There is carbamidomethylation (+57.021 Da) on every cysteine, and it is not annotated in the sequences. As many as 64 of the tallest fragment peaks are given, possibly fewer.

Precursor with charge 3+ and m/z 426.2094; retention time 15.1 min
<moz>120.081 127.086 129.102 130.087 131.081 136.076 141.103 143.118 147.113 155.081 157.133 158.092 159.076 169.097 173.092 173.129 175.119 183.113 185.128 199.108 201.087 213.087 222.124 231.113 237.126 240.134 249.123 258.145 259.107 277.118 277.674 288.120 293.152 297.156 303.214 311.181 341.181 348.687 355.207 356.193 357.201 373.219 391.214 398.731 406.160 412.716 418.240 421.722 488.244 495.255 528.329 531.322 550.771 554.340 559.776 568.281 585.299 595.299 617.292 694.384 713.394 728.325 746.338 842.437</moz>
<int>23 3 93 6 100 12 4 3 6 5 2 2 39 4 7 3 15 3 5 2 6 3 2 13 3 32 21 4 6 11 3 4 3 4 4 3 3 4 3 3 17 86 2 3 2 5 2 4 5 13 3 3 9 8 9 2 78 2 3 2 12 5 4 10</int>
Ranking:
1. SAEFEKPDPTR 99%
Theoretical neutral mass: 1275.6095 Da | Error: -2.5 ppm | Intensity explained: 71% | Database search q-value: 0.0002 | Species: Homo sapiens | Precursor neutral mass: 1275.606 Da
Interpreted peaks: 131.081 is a2, 373.219 is y3, 585.299 is y5, 159.076 is b2, 240.134 is internal-EK-18, 120.081 is imm. F, 249.123 is internal-EF-28, 357.201 is y6(2+), 175.119 is y1, 495.255 is y8(2+), 713.394 is y6, 277.118 is internal-EF, 842.437 is y7, 559.776 is y9(2+), 550.771 is y9-18(2+), 173.092 is internal-AE-28, 201.087 is internal-AE, 259.107 is internal-EF-18, 488.244 is y4, 412.716 is y7-18(2+), 258.145 is internal-EK, 288.120 is b3, 421.722 is y7(2+), 348.687 is y6-17(2+), 356.193 is y3-17, 355.207 is y3-18, 341.181 is internal-KPD, 293.152 is y5(2+), 213.087 is internal-PD, 199.108 is internal-PT, 595.299 is y10(2+), 158.092 is y1-17, 406.160 is internal-EFE

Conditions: The biological material was derived from Homo sapiens. The enzyme used for digestion was trypsin. MS/MS on Orbitrap Exploris 480, fragmentation by HCD.